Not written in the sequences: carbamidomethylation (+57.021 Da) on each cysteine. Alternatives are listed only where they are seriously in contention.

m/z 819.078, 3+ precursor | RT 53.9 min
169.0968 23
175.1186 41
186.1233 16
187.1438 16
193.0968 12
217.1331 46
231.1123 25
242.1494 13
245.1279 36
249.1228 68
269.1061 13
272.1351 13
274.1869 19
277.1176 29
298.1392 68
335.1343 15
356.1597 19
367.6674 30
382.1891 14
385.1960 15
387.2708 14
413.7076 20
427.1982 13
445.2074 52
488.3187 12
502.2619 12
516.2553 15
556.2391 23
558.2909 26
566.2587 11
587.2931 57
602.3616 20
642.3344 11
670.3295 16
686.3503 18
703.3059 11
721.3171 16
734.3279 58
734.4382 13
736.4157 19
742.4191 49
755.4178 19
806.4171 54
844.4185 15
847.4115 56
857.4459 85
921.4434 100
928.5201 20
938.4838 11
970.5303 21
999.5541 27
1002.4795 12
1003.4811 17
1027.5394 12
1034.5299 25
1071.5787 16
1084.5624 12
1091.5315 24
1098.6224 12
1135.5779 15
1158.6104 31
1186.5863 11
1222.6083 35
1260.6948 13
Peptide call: EFPAEFIQTGISTIDGM(+15.99)NTLVR
Confidence: 99%
PTMs: oxidation on M17
Formula: C108H171N27O36S
Matched intensity: 53%
Measured neutral mass: 2454.212 Da
Order not fixed by the main ion series: E1-F2, P3-A4, E5-F6, I7-I11, G16-M17
Ions assigned:
175.1186: y1+
249.1228: a2+
274.1869: y2+
277.1176: b2+
298.1392: internal PAE
356.1597: b3-H2O+
387.2708: y3+
427.1982: b4-H2O+
445.2074: b4+
488.3187: y4+
556.2391: b5-H2O+
558.2909: internal PAEFI
602.3616: y5+
686.3503: internal PAEFIQ
703.3059: b6-H2O+
721.3171: b6+
742.4191: y7-CH4SO+
806.4171: y7+
857.4459: y8-CH4SO+
921.4434: y8+
970.5303: y9-CH4SO+
1034.5299: y9+
1071.5787: y10-CH4SO+
1135.5779: y10+
1158.6104: y11-CH4SO+
1222.6083: y11+
Apparently also in the isolation window: MHLLGLAYQGLNANNLLFDLVK, charge 3, m/z 819.78; its peaks: b2+ 269.1061, b3+ 382.1891, y6+ 734.4382, b7+ 736.4157, b9+ 1027.5394, b10+ 1084.5624, y11+ 1260.6948

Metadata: Recorded for this sample: organism: SEM1b microbial consortium (Ruminiclostridium thermocellum, Coprothermobacter proteolyticus, Methanothermobacter thermautotrophicus and others); material: cells from culture; medium: spruce cellulose medium; time: 18 h. Protein digestion was performed with trypsin. Note that the data were acquired on Q Exactive with HCD fragmentation.